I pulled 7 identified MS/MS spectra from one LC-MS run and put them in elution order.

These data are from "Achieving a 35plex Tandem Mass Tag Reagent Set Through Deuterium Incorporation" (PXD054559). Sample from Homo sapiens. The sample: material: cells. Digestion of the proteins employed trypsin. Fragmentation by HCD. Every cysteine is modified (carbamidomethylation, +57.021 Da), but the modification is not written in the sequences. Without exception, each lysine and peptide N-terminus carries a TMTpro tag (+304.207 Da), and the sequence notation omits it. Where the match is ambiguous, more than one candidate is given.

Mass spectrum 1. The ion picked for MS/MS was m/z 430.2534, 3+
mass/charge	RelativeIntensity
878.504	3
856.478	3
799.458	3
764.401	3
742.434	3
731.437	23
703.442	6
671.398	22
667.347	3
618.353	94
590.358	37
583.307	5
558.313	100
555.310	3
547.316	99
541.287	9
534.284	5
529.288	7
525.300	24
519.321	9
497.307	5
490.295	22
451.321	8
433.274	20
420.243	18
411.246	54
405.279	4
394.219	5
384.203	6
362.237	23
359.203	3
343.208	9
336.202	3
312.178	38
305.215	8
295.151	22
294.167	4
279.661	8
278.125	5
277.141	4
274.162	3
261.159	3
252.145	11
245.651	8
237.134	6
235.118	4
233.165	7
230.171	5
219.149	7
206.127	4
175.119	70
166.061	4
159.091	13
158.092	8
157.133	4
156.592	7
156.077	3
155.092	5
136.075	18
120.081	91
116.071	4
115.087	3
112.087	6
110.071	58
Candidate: GAGGALFVHR [confident, 99%]
Precursor neutral mass: 1287.738 Da
Matched peaks:
175.12 y1 +R
312.18 y2 +H
156.59 y2^2+
411.25 y3 +V
206.13 y3^2+
558.31 y4 +F
279.66 y4^2+
671.40 y5 +L
336.20 y5^2+
742.43 y6 +A
799.46 y7 +G
856.48 y8 +G
362.24 b1 +G
433.27 b2 +A
490.30 b3 +G
547.32 b4 +G
618.35 b5 +A
731.44 b6 +L
878.50 b7 +F
158.09 y1-NH3
294.17 y2-H2O
295.15 y2-NH3
394.22 y3-NH3
541.29 y4-NH3
405.28 a2
519.32 a4
590.36 a5
703.44 a6
233.17 internal LF-CO
237.13 internal VH
261.16 internal LF
384.20 internal FVH
110.07 imm. H
112.09 imm. R-NH3
120.08 imm. F
305.22 cleaved tag

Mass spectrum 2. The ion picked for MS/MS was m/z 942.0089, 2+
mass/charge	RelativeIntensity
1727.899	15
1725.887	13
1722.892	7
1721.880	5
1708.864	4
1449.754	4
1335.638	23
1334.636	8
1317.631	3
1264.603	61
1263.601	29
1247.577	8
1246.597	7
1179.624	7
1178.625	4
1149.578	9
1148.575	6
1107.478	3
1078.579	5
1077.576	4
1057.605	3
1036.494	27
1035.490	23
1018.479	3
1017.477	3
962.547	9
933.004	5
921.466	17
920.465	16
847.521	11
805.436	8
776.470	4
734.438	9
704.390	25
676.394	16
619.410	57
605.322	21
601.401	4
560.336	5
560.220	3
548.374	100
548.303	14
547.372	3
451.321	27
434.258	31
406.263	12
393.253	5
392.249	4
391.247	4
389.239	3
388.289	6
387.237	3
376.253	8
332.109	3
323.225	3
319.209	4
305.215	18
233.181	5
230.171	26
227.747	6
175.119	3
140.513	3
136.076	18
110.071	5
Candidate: ENGVTDDLDAPK as its M+1 isotope [confident, 99%]
Precursor neutral mass: 1882.003 Da (M+1 peak)
Matched peaks:
451.32 y1 +K
548.37 y2 +P
619.41 y3 +A
734.44 y4 +D
847.52 y5 +L
962.55 y6 +D
1077.58 y7 +D
1178.63 y8 +T
434.26 b1 +E
548.30 b2 +N
605.32 b3 +G
704.39 b4 +V
805.44 b5 +T
920.47 b6 +D
1035.49 b7 +D
1148.58 b8 +L
1263.60 b9 +D
1334.64 b10 +A
601.40 y3-H2O
1017.48 b7-H2O
406.26 a1
676.39 a4
332.11 internal TDD
305.22 cleaved tag
921.47 b6 isotope
1018.48 b7-H2O isotope
1036.49 b7 isotope
1078.58 y7 isotope
1149.58 b8 isotope
1179.62 y8 isotope
1264.60 b9 isotope
1335.64 b10 isotope

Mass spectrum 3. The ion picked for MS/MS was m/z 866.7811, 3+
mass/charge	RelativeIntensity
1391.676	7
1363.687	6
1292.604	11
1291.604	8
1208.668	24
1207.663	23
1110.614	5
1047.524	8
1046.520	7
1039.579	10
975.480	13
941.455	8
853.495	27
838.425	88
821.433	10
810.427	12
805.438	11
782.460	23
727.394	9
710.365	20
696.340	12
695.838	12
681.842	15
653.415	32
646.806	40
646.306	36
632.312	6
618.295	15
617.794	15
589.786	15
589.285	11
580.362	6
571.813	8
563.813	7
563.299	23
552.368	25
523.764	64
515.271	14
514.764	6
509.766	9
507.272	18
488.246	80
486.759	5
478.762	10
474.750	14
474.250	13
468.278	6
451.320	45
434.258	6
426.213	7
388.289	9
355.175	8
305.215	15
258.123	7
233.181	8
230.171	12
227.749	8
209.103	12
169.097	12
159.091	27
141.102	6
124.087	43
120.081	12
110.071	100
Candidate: EEFQHAMGGVPAWAETTK as its M+1 isotope [confident, 99%]
Precursor neutral mass: 2597.321 Da (M+1 peak)
Matched peaks:
451.32 y1 +K
552.37 y2 +T
653.42 y3 +T
782.46 y4 +E
853.50 y5 +A
1039.58 y6 +W
1110.61 y7 +A
1207.66 y8 +P
434.26 b1 +E
563.30 b2 +E
710.37 b3 +F
838.43 b4 +Q
975.48 b5 +H
488.25 b5^2+
1046.52 b6 +A
523.76 b6^2+
589.29 b7^2+ +M
617.79 b8^2+ +G
1291.60 b9 +G
646.31 b9^2+
695.84 b10^2+ +V
514.76 b6-H2O^2+
810.43 a4
141.10 internal PA-CO
169.10 internal PA
209.10 internal HA
258.12 internal AW
355.18 internal PAW
426.21 internal PAWA
110.07 imm. H
120.08 imm. F
159.09 imm. W
305.22 cleaved tag
589.79 b7^2+ isotope
618.30 b8^2+ isotope
646.81 b9^2+ isotope
696.34 b10^2+ isotope
1047.52 b6 isotope
1208.67 y8 isotope
1292.60 b9 isotope

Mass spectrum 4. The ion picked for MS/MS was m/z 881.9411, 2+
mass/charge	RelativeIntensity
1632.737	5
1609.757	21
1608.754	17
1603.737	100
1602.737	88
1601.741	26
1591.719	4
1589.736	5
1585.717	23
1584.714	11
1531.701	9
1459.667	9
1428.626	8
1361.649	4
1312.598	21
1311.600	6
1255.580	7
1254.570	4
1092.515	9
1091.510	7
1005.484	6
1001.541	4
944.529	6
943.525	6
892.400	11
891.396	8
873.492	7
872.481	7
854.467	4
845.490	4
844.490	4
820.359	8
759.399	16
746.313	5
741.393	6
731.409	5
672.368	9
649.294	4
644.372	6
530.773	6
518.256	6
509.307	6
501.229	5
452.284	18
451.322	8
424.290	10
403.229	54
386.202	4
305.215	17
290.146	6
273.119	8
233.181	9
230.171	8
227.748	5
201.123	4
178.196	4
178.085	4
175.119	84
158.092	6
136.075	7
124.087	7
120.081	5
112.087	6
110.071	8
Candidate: FGYSIAGNMDLDR [confident, 99%]
Precursor neutral mass: 1761.868 Da
Matched peaks:
175.12 y1 +R
290.15 y2 +D
403.23 y3 +L
518.26 y4 +D
649.29 y5 +M
820.36 y7 +GN
891.40 y8 +A
1091.51 y10 +SI
1254.57 y11 +Y
1311.60 y12 +G
452.28 b1 +F
509.31 b2 +G
672.37 b3 +Y
759.40 b4 +S
872.48 b5 +I
943.53 b6 +A
158.09 y1-NH3
273.12 y2-NH3
386.20 y3-NH3
501.23 y4-NH3
746.31 y6-NH3
741.39 b4-H2O
854.47 b5-H2O
424.29 a1
644.37 a3
731.41 a4
844.49 a5
112.09 imm. R-NH3
120.08 imm. F
136.08 imm. Y
305.22 cleaved tag
944.53 b6 isotope
1092.52 y10 isotope

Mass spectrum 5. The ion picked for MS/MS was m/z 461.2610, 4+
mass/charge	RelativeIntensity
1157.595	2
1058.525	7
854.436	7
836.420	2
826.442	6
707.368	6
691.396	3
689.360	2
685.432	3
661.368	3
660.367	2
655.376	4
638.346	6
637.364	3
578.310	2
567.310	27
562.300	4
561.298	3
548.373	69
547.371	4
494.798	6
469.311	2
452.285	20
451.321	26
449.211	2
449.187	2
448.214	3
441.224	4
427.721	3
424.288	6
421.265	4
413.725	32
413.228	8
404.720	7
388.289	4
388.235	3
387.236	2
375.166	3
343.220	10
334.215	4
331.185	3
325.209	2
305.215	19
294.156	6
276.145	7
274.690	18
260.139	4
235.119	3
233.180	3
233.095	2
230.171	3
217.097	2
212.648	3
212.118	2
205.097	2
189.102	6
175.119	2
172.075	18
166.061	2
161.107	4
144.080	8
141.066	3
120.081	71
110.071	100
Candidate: FDAS[Dehydrated]FFGVHPK [probable, 90%]
Precursor neutral mass: 1841.015 Da
Matched peaks:
451.32 y1 +K
548.37 y2 +P
274.69 y2^2+
685.43 y3 +H
343.22 y3^2+
421.27 y5^2+ +GV
494.80 y6^2+ +F
452.29 b1 +F
567.31 b2 +D
638.35 b3 +A
707.37 b4 +S[Dehydrated]
854.44 b5 +F
1058.53 b7 +FG
1157.60 b8 +V
689.36 b4-H2O
836.42 b5-H2O
424.29 a1
826.44 a5
141.07 internal AS[Dehydrated]
189.10 internal S[Dehydrated]F-CO
205.10 internal FG
217.10 internal S[Dehydrated]F
235.12 internal HP
294.16 internal GVH
441.22 internal FGVH
110.07 imm. H
120.08 imm. F
305.22 cleaved tag

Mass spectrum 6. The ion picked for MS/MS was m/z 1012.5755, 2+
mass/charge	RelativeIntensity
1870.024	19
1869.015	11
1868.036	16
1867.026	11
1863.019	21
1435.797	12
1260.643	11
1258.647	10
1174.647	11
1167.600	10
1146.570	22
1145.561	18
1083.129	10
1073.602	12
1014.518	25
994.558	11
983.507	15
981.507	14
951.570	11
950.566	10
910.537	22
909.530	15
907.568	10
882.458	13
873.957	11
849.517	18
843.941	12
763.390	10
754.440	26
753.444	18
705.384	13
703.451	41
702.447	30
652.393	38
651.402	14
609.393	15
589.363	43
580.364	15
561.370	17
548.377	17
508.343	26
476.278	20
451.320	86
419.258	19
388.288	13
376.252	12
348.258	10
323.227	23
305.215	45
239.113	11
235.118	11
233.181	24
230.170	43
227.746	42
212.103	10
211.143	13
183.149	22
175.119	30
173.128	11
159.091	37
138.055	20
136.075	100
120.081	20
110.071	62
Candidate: NGLLFTYGVTGSGK as its M+2 isotope [probable, 90%]
Precursor neutral mass: 2023.136 Da (M+2 peak)
Matched peaks:
451.32 y1 +K
508.34 y2 +G
652.39 y4 +GS
753.44 y5 +T
909.53 y7 +GV
419.26 b1 +N
476.28 b2 +G
589.36 b3 +L
702.45 b4 +L
849.52 b5 +F
950.57 b6 +T
561.37 a3
120.08 imm. F
136.08 imm. Y
305.22 cleaved tag
703.45 b4 isotope
754.44 y5 isotope
910.54 y7 isotope
951.57 b6 isotope

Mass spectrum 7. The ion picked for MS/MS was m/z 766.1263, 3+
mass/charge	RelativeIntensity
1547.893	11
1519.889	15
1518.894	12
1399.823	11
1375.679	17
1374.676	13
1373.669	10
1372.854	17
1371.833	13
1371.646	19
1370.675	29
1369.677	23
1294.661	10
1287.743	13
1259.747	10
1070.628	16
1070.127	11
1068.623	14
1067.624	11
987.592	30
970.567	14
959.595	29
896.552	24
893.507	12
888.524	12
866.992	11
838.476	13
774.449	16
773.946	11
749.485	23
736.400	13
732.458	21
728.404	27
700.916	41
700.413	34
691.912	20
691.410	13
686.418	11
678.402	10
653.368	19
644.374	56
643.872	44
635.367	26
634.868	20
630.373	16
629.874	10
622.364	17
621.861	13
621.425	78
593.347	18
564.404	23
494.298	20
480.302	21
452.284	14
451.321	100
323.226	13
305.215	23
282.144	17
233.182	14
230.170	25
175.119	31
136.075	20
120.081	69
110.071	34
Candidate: SRPGSVVPTTLFQGIK as its M+1 isotope [confident, 99%]
Precursor neutral mass: 2295.357 Da (M+1 peak)
Matched peaks:
451.32 y1 +K
564.40 y2 +I
621.43 y3 +G
749.49 y4 +Q
896.55 y5 +F
888.52 b6
987.59 b7 +V
494.30 b7^2+
593.35 b9^2+ +PT
643.87 b10^2+ +T
1399.82 b11 +L
700.41 b11^2+
773.95 b12^2+ +F
732.46 y4-NH3
970.57 b7-NH3
1067.62 b8-NH3
634.87 b10-H2O^2+
691.41 b11-H2O^2+
959.60 a7
1371.83 a11
120.08 imm. F
305.22 cleaved tag
635.37 b10-H2O^2+ isotope
644.37 b10^2+ isotope
691.91 b11-H2O^2+ isotope
700.92 b11^2+ isotope
774.45 b12^2+ isotope
1068.62 b8-NH3 isotope